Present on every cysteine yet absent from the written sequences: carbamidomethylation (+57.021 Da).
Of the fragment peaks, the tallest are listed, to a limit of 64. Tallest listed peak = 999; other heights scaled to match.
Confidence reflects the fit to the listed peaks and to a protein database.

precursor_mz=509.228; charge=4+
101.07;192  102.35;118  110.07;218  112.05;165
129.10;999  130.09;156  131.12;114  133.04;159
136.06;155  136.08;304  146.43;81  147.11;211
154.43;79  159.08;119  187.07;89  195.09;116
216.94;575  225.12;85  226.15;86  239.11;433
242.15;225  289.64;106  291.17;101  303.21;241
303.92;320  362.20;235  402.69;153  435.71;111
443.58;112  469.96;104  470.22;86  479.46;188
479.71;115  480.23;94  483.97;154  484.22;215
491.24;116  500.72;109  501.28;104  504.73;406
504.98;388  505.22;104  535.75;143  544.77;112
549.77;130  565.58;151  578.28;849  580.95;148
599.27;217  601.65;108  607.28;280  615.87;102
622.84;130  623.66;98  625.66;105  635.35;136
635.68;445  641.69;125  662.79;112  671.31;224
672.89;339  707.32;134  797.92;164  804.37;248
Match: THTGERPYQCPECDKR
Conf.: 90%
Intensity explained: 33% | Cleavages seen: 6 of 15 | Protein match: Zinc finger protein 771 (Znf771, Q8BJ90) | Position in protein: 112-127 | Neutral mass: 2032.883 Da
Assignments: Q immonium at 101.07 | H immonium at 110.07 | C(cam) immonium at 133.04 | Y immonium at 136.08 | b2 at 239.11 | y4++ at 289.64 | y2 at 303.21 | y6++ at 402.69 | p-H2O++++ at 504.73 | p-NH3++++ at 504.98 | b9++ at 535.75 | y13+++ at 565.58 | y4 at 578.28 | y14+++ at 599.27 | y6 at 804.37

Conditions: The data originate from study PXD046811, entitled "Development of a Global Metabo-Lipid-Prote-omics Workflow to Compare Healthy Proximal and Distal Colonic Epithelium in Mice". Organism: Mus musculus. Conditions of this sample: genotype: wild type; health: healthy. Protease used: trypsin. Tandem mass spectra were obtained on Q Exactive HF-X by means of HCD fragmentation.